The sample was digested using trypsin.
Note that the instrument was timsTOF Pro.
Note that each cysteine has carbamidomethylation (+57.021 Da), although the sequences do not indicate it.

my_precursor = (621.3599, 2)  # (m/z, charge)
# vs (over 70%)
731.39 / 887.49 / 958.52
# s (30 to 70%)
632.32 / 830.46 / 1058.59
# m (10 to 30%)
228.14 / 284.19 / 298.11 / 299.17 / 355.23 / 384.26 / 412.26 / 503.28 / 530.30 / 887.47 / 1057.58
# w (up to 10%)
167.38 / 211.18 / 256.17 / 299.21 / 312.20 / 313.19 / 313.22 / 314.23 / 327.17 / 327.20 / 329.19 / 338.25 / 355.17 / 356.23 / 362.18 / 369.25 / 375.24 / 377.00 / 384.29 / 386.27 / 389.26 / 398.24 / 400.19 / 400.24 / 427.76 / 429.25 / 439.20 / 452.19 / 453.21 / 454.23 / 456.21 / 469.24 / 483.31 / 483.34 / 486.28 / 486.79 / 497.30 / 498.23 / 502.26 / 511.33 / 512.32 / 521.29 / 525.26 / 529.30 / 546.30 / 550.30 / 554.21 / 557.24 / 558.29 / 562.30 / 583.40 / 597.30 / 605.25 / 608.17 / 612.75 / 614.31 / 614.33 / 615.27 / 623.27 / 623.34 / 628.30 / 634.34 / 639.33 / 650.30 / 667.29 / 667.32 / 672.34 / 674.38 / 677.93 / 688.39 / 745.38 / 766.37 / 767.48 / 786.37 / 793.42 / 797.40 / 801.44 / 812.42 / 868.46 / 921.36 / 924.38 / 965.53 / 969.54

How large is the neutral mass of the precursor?
A neutral mass of 1240.705 Da follows from (m/z − 1.00728) × 2.

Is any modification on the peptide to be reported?
No.

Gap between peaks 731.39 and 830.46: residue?
Subtraction gives 99.07, which matches the residue mass of valine (V) (99.07).

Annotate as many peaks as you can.
228.14: internal-VAG | 256.17: internal-GVV | 284.19: b3+ | 327.20: internal-VAGV | 355.23: b4+ | 384.26: a5+ | 412.26: b5+ | 503.28: y4+ | 511.33: b6+ | 529.30: y10++ | 614.31: y5-H2O+ | 632.32: y5+ | 731.39: y6+ | 830.46: y7+ | 887.49: y8+ | 958.52: y9+ | 1057.58: y10+

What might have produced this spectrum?
AIVAGVVEDQLK
Estimated probability: 99%

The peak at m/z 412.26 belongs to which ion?
The peak at m/z 412.26 comes from b5+, that is, the first 5 residues (AIVAG), charge 1+.

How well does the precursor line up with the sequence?
The expected m/z is 621.3586, making the error +2.0 ppm.